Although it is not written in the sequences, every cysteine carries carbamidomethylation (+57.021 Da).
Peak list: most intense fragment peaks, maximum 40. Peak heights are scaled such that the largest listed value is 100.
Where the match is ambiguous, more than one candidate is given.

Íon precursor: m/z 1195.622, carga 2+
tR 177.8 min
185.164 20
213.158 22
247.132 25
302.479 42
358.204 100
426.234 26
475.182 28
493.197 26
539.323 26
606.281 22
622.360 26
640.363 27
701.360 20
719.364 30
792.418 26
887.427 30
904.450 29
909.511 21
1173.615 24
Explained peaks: y2 (247.132), b4 (493.197), b5 (606.281), b6 (719.364), b8 (904.450), b4-H2O (475.182), b6-H2O (701.360), b8-NH3 (887.427), internal-PLSQ (426.234), internal-PLSQL (539.323)
Peptide: EFTDLINALAEPLSQLTSTVLD (90%)
Matched intensity: 46% | Measured neutral mass: 2389.229 Da

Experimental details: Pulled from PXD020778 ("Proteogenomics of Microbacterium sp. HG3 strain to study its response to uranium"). Sampled organism(s): Microbacterium sp. Recorded for this sample: strain: HG3. Protein cleavage by trypsin. Data were collected on Q Exactive HF.